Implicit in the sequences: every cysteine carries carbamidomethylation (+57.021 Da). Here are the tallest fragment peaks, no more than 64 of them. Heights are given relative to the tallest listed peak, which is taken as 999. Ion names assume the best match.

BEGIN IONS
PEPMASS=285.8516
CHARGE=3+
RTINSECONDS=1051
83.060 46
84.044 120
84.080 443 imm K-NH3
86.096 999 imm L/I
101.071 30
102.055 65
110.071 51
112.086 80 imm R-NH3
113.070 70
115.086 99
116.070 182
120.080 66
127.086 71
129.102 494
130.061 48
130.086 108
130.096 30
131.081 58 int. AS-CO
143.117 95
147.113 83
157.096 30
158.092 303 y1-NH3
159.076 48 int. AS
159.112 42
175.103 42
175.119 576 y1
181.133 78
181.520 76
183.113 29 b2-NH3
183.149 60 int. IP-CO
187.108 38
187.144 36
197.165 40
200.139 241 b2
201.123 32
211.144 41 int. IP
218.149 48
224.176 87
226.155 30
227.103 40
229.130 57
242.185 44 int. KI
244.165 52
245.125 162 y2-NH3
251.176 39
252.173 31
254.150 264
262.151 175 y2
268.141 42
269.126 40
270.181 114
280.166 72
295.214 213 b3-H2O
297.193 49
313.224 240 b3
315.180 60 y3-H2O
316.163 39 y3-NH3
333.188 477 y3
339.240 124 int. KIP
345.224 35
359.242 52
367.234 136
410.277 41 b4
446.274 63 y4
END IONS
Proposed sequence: AKIPLASR
Confidence: 99%
PTMs: none; Chemical formula: C38H70N12O10; Theoretical neutral mass: 854.5338 Da; Error: -1.0 ppm; Matched intensity: 58%; Cleavages seen: 6 of 7; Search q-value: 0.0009; Source protein: Transmembrane protein (TGME49_313070, S8GC70); Stretches of unproven order: A1-K2

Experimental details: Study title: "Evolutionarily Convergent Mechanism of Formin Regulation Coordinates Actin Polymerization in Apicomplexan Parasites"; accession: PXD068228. The sample was taken from Toxoplasma gondii ME49. Recorded for this sample: strain: ME49; extract: in-gel tryptic digest. The proteins underwent trypsin digestion. The peptides were measured on Orbitrap Eclipse.